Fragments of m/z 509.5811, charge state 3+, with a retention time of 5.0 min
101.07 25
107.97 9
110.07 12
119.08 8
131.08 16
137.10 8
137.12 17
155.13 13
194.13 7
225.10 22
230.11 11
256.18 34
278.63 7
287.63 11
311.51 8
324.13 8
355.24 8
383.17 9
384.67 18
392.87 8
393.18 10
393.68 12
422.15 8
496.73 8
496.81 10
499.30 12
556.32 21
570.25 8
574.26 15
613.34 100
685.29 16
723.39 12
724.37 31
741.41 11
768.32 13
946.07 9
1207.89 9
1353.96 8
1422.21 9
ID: ASSHSSQTQGGGSVTK[+8.0142]
Confidence: 0.99
Alternatives: none
Modifications: a heavy SILAC label on K16 | Theoretical neutral mass: 1525.7212 Da | Precursor mass error: +0.2 ppm | Bond coverage: 9 of 15 | Protein match: Prelamin-A/C (LMNA, P02545) | Measured neutral mass: 1525.721 Da
Matched peaks:
ion	m/z
y7	613.34
y2	256.18
y8-NH3	724.37
Imm-Q	101.07
int SH	225.10
y6	556.32
b8-H2O++	384.67
y1-H2O	137.12
b7	685.29
a2	131.08
b8-H2O	768.32
y1	155.13
y5	499.30
Imm-H	110.07
y8-H2O	723.39
b8++	393.68
y8	741.41
int QT	230.11
b4	383.17
y3	355.24

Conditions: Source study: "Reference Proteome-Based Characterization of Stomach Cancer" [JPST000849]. Organism of origin: Homo sapiens. Digestion: trypsin. Run on Q Exactive, fragmented with HCD.